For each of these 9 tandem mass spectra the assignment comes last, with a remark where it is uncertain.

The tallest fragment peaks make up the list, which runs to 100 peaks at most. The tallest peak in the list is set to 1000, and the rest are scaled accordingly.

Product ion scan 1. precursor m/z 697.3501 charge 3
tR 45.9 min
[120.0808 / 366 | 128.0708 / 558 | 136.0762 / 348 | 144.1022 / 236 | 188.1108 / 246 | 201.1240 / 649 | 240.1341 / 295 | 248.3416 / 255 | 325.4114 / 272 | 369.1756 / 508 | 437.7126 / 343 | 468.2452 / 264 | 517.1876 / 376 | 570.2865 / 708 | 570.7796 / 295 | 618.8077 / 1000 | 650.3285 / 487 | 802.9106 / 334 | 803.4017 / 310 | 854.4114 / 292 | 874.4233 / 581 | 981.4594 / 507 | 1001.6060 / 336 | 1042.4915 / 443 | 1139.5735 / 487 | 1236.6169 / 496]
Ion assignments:
- 201.1240: a2
- 240.1341: internal-PAA
- 369.1756: internal-PAAE
- 437.7126: y8²⁺
- 468.2452: b5-H2O
- 570.2865: y11²⁺
- 618.8077: y12²⁺
- 854.4114: b9
- 874.4233: y8
- 1042.4915: y10
- 1139.5735: y11
- 1236.6169: y12
Putative IDs:
1) DLGSLPAAEPPPAPESGLEDK (confidence 60%)

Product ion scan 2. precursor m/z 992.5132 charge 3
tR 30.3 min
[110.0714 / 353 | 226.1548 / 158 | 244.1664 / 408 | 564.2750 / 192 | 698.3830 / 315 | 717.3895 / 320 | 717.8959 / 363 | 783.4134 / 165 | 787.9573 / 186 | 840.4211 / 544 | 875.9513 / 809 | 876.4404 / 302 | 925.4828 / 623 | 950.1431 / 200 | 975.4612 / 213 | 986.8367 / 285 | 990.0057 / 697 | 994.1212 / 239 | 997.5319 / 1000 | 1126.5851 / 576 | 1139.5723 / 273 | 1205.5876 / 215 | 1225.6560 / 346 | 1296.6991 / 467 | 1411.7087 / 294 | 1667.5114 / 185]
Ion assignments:
- 110.0714: imm(H)
- 226.1548: b2
- 244.1664: y2
- 698.3830: y7
- 717.3895: b15²⁺
- 717.8959: b15²⁺+i
- 840.4211: b17²⁺
- 875.9513: b18²⁺
- 925.4828: b19²⁺
- 986.8367: precursor-NH3³⁺
- 990.0057: b20²⁺
- 997.5319: y10
- 1126.5851: y11
- 1139.5723: b23²⁺
- 1225.6560: y12
- 1296.6991: b14
- 1411.7087: y14
Putative IDs:
1) KPVATASLSSPSAVHMDAVEPTTPASQAPK (confidence 90%)

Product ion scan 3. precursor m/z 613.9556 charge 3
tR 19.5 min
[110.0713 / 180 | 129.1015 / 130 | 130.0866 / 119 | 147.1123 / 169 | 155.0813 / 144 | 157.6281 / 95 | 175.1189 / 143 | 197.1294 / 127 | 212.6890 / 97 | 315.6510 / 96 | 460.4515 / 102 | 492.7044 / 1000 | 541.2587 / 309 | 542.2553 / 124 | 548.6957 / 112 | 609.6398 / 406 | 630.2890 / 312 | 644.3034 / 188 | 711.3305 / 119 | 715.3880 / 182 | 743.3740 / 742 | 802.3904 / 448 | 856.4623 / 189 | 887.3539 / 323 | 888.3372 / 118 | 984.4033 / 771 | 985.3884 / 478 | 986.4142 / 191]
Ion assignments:
- 110.0713: imm(H)
- 129.1015: y1-H2O
- 130.0866: y1-NH3
- 147.1123: y1
- 155.0813: internal-PG
- 197.1294: b2
- 492.7044: y8²⁺
- 541.2587: y4
- 630.2890: b6
- 644.3034: internal-PM(ox)QTGI
- 743.3740: b7
- 856.4623: b8
- 887.3539: y7
- 984.4033: y8
Putative IDs:
1) VPM(ox)QTGILPGC(cam)EPC(cam)HK (confidence 90%)

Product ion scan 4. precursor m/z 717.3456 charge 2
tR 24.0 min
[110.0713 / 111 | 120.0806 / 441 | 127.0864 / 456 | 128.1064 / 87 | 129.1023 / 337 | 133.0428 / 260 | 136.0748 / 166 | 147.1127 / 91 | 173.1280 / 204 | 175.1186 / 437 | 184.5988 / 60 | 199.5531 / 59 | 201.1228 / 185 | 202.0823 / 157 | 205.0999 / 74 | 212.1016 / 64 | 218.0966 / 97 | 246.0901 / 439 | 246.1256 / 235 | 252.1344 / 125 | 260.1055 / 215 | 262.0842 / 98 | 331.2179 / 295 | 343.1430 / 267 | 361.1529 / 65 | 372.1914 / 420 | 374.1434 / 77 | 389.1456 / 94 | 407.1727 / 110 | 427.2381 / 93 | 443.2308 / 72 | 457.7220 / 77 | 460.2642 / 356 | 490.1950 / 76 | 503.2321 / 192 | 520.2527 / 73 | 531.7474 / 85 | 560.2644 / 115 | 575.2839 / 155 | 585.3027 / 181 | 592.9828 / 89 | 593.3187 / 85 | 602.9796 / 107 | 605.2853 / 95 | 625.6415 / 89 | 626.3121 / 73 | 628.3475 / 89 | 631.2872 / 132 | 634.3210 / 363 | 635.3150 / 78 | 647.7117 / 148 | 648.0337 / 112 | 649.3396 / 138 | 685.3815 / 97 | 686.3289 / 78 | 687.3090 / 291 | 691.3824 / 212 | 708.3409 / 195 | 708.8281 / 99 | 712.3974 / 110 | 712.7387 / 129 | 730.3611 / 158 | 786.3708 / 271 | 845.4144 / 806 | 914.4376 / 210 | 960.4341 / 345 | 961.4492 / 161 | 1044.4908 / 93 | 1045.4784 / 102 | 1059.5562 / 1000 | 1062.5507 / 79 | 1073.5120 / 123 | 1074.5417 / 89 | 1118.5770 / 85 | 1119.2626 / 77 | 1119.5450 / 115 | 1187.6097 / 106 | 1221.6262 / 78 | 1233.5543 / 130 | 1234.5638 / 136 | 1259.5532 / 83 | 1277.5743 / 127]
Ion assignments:
- 120.0806: imm(F)
- 129.1023: y1-H2O
- 133.0428: imm(C(cam))
- 147.1127: y1
- 173.1280: a2
- 201.1228: b2
- 343.1430: b3-H2O
- 361.1529: b3
- 389.1456: internal-C(cam)ID
- 490.1950: internal-TC(cam)ID
- 634.3210: y5
- 708.8281: precursor-NH3²⁺
- 845.4144: y7
- 960.4341: y8
- 1233.5543: y10
- 1234.5638: y10+i
Putative IDs:
1) VTC(cam)IDPNPNFEK (confidence 85%)

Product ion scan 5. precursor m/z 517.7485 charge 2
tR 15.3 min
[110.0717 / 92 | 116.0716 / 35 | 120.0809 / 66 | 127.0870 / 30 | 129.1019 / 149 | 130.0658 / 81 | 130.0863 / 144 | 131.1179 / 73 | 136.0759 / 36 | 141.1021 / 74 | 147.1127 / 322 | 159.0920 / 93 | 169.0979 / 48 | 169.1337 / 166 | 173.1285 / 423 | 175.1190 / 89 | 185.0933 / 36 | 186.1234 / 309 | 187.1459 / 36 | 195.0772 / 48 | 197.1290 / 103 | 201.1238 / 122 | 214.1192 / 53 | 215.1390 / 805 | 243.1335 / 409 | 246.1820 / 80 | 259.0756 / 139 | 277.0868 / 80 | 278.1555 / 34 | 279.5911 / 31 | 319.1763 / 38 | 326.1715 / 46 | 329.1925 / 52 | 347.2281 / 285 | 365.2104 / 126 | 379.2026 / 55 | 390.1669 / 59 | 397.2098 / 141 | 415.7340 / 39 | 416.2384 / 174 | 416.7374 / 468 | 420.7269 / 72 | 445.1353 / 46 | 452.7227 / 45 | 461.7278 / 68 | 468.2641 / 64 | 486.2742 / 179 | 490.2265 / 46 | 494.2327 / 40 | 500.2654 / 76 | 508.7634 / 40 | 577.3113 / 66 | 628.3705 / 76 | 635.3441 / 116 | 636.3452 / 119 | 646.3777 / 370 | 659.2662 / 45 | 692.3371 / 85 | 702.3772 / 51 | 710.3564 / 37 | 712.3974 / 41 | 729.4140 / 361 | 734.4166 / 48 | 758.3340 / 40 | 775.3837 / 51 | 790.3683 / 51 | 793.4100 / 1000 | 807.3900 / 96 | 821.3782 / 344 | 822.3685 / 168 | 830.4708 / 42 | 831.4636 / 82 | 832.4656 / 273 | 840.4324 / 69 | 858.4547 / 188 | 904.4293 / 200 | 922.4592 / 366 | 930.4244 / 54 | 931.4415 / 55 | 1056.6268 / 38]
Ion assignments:
- 120.0809: imm(F)
- 175.1190: y1
- 186.1234: a2
- 214.1192: b2
- 329.1925: y3
- 577.3113: y5
- 692.3371: y6
- 821.3782: y7
Putative IDs:
1) NVEDFTGPR (confidence 60%)

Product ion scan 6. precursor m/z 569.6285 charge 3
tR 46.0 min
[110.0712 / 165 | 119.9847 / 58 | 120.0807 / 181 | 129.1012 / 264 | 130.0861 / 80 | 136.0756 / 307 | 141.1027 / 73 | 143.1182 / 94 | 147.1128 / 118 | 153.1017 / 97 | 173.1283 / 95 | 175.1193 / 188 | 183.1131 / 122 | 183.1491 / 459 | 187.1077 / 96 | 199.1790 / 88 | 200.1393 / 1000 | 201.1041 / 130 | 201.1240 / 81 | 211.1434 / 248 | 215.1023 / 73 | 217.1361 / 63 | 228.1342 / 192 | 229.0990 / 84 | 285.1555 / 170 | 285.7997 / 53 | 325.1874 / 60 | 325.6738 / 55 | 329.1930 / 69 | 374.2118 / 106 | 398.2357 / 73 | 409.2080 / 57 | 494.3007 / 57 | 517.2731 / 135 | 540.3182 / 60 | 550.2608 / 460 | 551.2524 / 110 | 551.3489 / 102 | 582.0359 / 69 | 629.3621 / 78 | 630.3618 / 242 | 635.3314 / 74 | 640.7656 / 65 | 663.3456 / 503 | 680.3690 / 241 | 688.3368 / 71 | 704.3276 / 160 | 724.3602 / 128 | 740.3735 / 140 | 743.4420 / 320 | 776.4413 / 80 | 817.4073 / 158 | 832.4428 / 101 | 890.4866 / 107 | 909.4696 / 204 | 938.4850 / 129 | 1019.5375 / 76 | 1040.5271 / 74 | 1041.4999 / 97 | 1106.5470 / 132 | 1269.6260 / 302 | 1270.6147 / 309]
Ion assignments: nothing assigned
Putative IDs: unknown

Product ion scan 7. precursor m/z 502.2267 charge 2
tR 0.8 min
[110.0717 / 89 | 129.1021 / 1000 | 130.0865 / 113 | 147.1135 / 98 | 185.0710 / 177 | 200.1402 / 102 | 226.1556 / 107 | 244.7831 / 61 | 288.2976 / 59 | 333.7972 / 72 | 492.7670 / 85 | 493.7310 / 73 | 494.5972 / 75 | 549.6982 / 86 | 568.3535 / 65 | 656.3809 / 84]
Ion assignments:
- 110.0717: imm(H)
- 129.1021: y1-H2O
- 130.0865: y1-NH3
- 147.1135: y1
Putative IDs:
1) KNC(cam)HMEGK (confidence 60%)

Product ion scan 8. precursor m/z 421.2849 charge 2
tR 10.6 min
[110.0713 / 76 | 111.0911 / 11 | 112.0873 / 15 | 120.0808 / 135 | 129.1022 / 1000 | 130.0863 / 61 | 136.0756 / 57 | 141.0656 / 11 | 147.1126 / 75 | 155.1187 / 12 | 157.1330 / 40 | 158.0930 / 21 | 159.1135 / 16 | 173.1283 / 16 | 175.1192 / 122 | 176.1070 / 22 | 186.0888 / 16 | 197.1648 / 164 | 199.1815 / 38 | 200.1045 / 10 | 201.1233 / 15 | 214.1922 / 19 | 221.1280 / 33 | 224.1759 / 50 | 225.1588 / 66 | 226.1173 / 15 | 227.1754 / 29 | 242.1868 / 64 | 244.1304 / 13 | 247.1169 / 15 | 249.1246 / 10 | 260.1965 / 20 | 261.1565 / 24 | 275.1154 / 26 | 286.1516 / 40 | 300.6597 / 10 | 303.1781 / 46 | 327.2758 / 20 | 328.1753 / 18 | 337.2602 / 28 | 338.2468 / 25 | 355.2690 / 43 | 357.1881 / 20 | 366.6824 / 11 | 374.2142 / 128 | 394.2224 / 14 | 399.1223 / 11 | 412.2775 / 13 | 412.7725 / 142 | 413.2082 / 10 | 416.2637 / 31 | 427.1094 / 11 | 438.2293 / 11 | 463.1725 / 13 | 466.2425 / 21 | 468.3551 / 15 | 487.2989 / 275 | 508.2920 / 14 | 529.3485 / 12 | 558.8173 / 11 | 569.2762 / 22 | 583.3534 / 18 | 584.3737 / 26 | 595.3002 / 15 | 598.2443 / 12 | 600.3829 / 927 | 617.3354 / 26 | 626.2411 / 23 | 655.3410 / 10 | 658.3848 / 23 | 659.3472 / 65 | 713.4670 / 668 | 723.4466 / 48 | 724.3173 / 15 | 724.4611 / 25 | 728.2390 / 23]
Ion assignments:
- 112.0873: imm(R-NH3)
- 158.0930: y1-NH3
- 175.1192: y1
- 199.1815: internal-LL-CO
- 200.1045: internal-AQ
- 214.1922: a2
- 224.1759: b2-H2O
- 225.1588: b2-NH3
- 227.1754: internal-LL
- 242.1868: b2
- 286.1516: y2-NH3
- 303.1781: y2
- 327.2758: a3
- 337.2602: b3-H2O
- 338.2468: b3-NH3
- 355.2690: b3
- 357.1881: y3-NH3
- 374.2142: y3
- 412.2775: precursor-H2O²⁺
- 412.7725: precursor-NH3²⁺
- 468.3551: b4
- 487.2989: y4
- 583.3534: y5-NH3
- 600.3829: y5
- 713.4670: y6
Putative IDs:
1) KLLLAQR (confidence 95%)

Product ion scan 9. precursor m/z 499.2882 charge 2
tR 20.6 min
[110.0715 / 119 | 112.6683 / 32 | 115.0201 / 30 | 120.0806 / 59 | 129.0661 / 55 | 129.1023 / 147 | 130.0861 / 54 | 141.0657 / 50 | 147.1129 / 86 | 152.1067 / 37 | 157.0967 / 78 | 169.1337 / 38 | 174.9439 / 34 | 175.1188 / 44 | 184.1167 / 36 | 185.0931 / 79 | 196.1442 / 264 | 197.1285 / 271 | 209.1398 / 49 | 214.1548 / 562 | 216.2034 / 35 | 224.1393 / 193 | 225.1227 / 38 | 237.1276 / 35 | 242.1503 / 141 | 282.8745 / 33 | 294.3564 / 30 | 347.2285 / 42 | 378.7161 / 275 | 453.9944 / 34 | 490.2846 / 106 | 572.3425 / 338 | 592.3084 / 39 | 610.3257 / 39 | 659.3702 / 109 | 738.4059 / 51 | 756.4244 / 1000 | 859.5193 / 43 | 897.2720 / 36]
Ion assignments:
- 129.1023: y1-H2O
- 130.0861: y1-NH3
- 147.1129: y1
- 157.0967: internal-PS-CO
- 185.0931: internal-PS
- 214.1548: a2
- 224.1393: b2-H2O
- 225.1227: b2-NH3
- 242.1503: b2
- 347.2285: y3
- 378.7161: y7²⁺
- 490.2846: precursor-H2O²⁺
- 572.3425: y5
- 659.3702: y6
- 756.4244: y7
Putative IDs:
1) QLPSPQSLK (confidence 90%)

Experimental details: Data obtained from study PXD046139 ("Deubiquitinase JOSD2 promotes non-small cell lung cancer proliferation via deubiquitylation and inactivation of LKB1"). Sample source (organism): Homo sapiens. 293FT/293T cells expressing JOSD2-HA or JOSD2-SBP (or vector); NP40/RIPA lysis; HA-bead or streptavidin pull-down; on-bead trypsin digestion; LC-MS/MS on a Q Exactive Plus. Recorded for this sample: material: cell lysate affinity pull-down. The proteins had been digested by trypsin. Instrument used: Q Exactive Plus. Fragmentation used: HCD.